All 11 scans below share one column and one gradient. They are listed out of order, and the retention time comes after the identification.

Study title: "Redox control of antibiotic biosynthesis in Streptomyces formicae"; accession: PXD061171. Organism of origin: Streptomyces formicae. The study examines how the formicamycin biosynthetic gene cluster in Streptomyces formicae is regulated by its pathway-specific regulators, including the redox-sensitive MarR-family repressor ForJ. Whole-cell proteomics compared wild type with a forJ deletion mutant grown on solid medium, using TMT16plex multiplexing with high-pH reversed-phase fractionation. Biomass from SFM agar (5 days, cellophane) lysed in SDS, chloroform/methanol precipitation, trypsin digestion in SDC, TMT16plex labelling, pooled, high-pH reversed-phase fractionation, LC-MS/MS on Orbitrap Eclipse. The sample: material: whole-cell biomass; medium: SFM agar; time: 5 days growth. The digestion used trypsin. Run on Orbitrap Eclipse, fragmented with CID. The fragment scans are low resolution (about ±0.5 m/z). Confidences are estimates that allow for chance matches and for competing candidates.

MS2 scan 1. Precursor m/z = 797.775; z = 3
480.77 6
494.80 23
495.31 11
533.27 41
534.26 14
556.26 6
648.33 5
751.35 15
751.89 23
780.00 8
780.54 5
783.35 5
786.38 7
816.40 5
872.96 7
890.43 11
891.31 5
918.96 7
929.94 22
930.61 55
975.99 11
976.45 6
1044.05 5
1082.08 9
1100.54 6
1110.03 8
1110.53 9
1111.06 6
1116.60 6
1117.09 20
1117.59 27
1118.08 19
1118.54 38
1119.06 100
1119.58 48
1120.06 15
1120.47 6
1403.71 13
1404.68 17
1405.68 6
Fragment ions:
y5	533.27
y10	1118.54
b3++ or y9-NH3++	494.80
b8++	751.89
b11++	929.94
y5 13C	534.26
y13	1403.71
y15++	975.99
y8	890.43
y14++	918.96
b10++	872.96
b2	556.26
y8 13C	891.31
y6	648.33
b9++	816.40
Likeliest peptide: (tmtpro)-HNK(tmtpro)PTSLDEIDTGSLR, very high
RT (min): 57.8

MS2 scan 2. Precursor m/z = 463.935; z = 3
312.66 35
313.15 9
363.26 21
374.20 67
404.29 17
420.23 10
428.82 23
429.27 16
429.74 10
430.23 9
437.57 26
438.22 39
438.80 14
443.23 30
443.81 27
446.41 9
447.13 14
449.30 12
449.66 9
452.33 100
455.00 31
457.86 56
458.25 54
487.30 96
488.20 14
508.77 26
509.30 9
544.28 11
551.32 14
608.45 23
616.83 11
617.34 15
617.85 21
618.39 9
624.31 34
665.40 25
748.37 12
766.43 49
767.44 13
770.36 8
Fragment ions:
b5++	452.33
y4	487.30
y3	374.20
precursor-H2O+++	457.86
b4	766.43
y5++	312.66
y5	624.31
b6++	508.77
b3	665.40
b8++	608.45
y6++	363.26
b1	404.29
y4 13C	488.20
b2	551.32
b4 13C	767.44
b4-H2O	748.37
b7++	544.28
y7++	420.23
Likeliest peptide: (tmtpro)-VFNTHLAQR, very high
RT (min): 55.4

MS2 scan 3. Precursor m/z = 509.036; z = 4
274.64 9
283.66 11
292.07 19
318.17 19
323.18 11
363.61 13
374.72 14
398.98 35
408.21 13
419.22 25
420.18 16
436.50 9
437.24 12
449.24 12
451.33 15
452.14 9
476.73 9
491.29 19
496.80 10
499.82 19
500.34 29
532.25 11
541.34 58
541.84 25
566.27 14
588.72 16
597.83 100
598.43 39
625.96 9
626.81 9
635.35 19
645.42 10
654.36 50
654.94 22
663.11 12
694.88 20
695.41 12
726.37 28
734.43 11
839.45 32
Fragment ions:
y8++	597.83
y7++	541.34
y9++	654.36
y8+++	398.98
b4	839.45
b3	726.37
b1	419.22
b9++	694.88
y2-NH3	491.29
y1	451.33
b2	566.27
y3++	323.18
y10++	734.43
y3	645.42
Likeliest peptide: (tmtpro)-NFC(cam)IIAHIDHGK(tmtpro), very high
RT (min): 68.9

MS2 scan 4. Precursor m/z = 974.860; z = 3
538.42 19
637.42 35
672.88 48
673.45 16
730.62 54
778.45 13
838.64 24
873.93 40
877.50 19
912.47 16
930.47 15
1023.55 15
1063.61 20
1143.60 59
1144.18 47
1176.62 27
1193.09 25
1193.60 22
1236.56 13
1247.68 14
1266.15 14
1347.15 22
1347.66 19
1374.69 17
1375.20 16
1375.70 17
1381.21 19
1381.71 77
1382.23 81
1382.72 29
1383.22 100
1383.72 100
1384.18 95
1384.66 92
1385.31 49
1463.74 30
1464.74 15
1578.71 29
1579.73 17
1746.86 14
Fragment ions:
b17++	1143.60
y7++	730.62
y6++	672.88
y10++	873.93
y3	637.42
b13	1463.74
b14	1578.71
b10	1176.62
b18++	1193.09
y9++ or y19-H2O+++	838.64
b9	1063.61
b7	877.50
y2	538.42
b14 13C	1579.73
y5	912.47
y11++	930.47
b13 13C	1464.74
y13++	1023.55
y19++	1266.15
y10	1746.86
b11	1247.68
b19++	1236.56
b6	778.45
Likeliest peptide: (tmtpro)-SGGANSVSVIATDDK(tmtpro)C(cam)DVSK(tmtpro), very high
RT (min): 61.4

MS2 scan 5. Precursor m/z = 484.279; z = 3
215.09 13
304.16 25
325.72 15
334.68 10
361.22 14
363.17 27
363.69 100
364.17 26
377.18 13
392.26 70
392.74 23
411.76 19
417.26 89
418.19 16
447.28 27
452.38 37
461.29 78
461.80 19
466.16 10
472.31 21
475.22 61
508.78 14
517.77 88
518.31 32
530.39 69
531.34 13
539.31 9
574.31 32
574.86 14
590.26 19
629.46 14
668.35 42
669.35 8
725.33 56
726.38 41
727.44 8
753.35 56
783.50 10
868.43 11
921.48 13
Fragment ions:
y6++	363.69
y3	417.26
b7++	517.77
b6++	461.29
y7++	392.26
y4	530.39
b4	725.33
b3	668.35
b6-H2O++ or b1	452.38
b8++	574.31
y2	304.16
b5++	411.76
y3 13C	418.19
y5	629.46
b7-H2O++	508.78
b6	921.48
y4 13C	531.34
b3++	334.68
y7	783.50
b2	539.31
b3 13C	669.35
Likeliest peptide: (tmtpro)-FSEGPVLLER, very high
RT (min): 75.9

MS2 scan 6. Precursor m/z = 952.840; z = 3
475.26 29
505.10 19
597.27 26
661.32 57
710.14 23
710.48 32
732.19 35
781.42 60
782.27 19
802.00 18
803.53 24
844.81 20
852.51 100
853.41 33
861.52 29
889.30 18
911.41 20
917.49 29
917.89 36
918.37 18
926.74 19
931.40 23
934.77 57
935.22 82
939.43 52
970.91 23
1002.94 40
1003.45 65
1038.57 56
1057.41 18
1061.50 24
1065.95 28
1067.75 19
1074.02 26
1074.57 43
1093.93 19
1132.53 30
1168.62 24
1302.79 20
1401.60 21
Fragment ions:
b9	852.51
y20++	1003.45
b8	781.42
y5	661.32
y21++	1038.57
b10	939.43
y6	732.19
b9 13C	853.41
b7	710.48
y10	1132.53
y4	475.26
y7	861.52
b6	597.27
y22++	1074.02
y9	1061.50
b13	1168.62
y18++	931.40
y13	1401.60
y12	1302.79
y16++	844.81
b8 13C	782.27
Likeliest peptide: (ac)-AIEVAALAASGATSTVVGLAVTEAWTQAR, very high
RT (min): 119.4

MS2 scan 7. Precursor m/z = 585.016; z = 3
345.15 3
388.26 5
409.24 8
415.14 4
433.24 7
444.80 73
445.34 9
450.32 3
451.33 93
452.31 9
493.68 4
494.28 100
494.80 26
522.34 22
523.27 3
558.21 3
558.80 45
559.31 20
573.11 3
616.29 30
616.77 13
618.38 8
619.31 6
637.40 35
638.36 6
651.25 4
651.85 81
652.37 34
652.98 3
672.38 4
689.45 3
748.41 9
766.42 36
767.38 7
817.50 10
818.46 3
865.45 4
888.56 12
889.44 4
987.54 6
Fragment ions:
b7++	494.28
y1	451.33
b10++	651.85
b6++	444.80
b8++	558.80
y4	766.42
y3	637.40
b9++	616.29
y2	522.34
b6	888.56
b5	817.50
y1 13C	452.31
y4-H2O	748.41
b3	618.38
b5++	409.24
y4 13C	767.38
y3 13C	638.36
b7	987.54
y5	865.45
b6 13C	889.44
y2 13C	523.27
b5 13C	818.46
b4	689.45
Likeliest peptide: (tmtpro)-TIVAQAVEDAK(tmtpro), very high
RT (min): 73.4

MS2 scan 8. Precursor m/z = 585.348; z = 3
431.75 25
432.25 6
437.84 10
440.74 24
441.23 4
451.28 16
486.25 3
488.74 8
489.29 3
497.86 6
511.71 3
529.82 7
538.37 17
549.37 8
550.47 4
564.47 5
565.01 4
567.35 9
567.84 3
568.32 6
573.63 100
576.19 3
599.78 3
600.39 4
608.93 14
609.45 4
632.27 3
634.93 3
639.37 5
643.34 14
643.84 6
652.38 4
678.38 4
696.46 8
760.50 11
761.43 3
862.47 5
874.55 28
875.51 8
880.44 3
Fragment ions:
b5	874.55
y6-H2O++	431.75
y6++	440.74
y2	538.37
y1	451.28
b10-H2O++	643.34
b9++	608.93
b4	760.50
b5++	437.84
b5 13C	875.51
y7-H2O++	488.74
b8-H2O++	549.37
y4	696.46
b7++	529.82
y7++	497.86
y3	639.37
b10++	652.38
y4-H2O	678.38
y6	880.44
b4 13C	761.43
Likeliest peptide: (tmtpro)-TLLQNPSGTSK(tmtpro), very high
RT (min): 60.7

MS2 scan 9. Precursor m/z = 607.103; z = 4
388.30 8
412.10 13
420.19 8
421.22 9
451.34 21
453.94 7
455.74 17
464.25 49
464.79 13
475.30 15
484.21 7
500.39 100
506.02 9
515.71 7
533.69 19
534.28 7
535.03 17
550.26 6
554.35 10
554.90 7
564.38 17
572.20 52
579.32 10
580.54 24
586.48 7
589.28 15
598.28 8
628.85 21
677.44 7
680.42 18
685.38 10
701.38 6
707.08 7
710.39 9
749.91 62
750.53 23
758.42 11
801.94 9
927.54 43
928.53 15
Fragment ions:
b9++	749.91
y5++	464.25
y5	927.54
y1	451.34
b8++	533.69
y6++	680.42
y5 13C	928.53
b7-H2O++	475.30
y8++	758.42
b4	710.39
y9++	801.94
b7++	484.21
y3	701.38
Likeliest peptide: (tmtpro)-NAYGISGVK(tmtpro)PESYK(tmtpro), very high
RT (min): 63.9

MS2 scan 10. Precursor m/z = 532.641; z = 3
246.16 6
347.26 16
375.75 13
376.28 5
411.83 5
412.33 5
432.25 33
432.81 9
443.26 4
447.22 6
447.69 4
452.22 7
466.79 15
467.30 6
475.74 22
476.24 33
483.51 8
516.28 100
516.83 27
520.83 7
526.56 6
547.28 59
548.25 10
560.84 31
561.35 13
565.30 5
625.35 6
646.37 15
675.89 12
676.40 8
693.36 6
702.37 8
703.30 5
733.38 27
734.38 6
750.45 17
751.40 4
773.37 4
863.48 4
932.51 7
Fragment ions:
y10++	516.28
y5	547.28
b5++	432.25
y4	476.24
b8++	560.84
y7	733.38
b6++	475.74
b4	750.45
y3	347.26
b6-H2O++	466.79
y6	646.37
b4++	375.75
b10++	675.89
y5 13C	548.25
b11-H2O++	702.37
b6-H2O	932.51
b3	693.36
y7 13C	734.38
b9++	625.35
y2	246.16
b2	565.30
b4 13C	751.40
b5	863.48
y9-H2O++	443.26
Likeliest peptide: (tmtpro)-FLQGLSVAETAR, very high
RT (min): 82.6

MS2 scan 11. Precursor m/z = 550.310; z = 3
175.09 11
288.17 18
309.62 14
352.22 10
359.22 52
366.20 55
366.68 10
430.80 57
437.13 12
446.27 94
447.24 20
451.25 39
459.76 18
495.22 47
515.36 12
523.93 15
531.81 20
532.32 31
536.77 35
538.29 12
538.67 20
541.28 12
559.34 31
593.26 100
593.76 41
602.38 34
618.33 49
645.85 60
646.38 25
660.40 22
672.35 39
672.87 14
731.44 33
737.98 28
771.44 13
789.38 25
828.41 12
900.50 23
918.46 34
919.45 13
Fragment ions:
y4	446.27
b9++	645.85
y3	359.22
b3	618.33
b6++	495.22
b10-H2O++	672.35
b7-H2O++	536.77
b8++	602.38
y8	918.46
b4	731.44
y5	559.34
b11++	737.98
y7	789.38
y8-H2O	900.50
y6	660.40
y4 13C	447.24
y2	288.17
y8++	459.76
b3++	309.62
y7-H2O	771.44
y8 13C	919.45
y5-H2O	541.28
y1	175.09
Likeliest peptide: (tmtpro)-GQQIEETLSALR, very high
RT (min): 78.8